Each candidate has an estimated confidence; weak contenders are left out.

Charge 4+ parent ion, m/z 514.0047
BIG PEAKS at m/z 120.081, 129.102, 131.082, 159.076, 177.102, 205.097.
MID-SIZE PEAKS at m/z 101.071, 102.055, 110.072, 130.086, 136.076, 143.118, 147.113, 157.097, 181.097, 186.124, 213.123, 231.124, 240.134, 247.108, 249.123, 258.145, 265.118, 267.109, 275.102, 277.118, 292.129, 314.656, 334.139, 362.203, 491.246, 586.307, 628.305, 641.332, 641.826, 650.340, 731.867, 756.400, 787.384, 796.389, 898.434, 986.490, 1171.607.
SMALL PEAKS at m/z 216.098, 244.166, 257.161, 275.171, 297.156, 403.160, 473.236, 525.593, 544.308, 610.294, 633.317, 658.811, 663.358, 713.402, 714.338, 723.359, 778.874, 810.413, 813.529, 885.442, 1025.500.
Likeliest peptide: SAVGFEYQGKTEKHESQK
Probability: 0.99
Formula: C89H137N25O31 | Precursor error: -0.7 ppm | Bond coverage: 14 of 17 | Measured neutral mass: 2051.990 Da | Residues whose order the peaks leave open: S1-A2, G4-F5, G9-K10
Assignments: 147.113 -> y1; 275.171 -> y2; 362.203 -> y3; 491.246 -> y4; 628.305 -> y5; 314.656 -> y5²⁺; 756.400 -> y6; 885.442 -> y7; 986.490 -> y8; 1171.607 -> y10; 586.307 -> y10²⁺; 650.340 -> y11²⁺; 731.867 -> y12²⁺; 796.389 -> y13²⁺; 898.434 -> y15²⁺; 159.076 -> b2; 258.145 -> b3; 129.102 -> y1-H2O; 130.086 -> y1-NH3; 257.161 -> y2-H2O; 473.236 -> y4-H2O; 610.294 -> y5-H2O; 641.332 -> y11-H2O²⁺; 641.826 -> y11-NH3²⁺; 723.359 -> y12-NH3²⁺; 787.384 -> y13-H2O²⁺; 240.134 -> b3-H2O; 297.156 -> b4-H2O; 131.082 -> a2; 157.097 -> int(VG); 177.102 -> int(GF-CO); 186.124 -> int(GK); 205.097 -> int(GF); 216.098 -> int(SQ); 249.123 -> int(FE-CO); 267.109 -> int(HE); 277.118 -> int(FE); 292.129 -> int(YQ); 334.139 -> int(GFE); 101.071 -> imm(Q); 102.055 -> imm(E); 110.072 -> imm(H); 120.081 -> imm(F); 136.076 -> imm(Y)

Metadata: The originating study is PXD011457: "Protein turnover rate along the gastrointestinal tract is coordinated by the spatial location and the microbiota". Sample from Mus musculus. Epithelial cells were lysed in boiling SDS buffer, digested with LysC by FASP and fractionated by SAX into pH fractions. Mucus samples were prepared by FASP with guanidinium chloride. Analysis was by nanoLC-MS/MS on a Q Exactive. Sample details: fraction: SAX fraction pH 11. Fragmentation mode: HCD.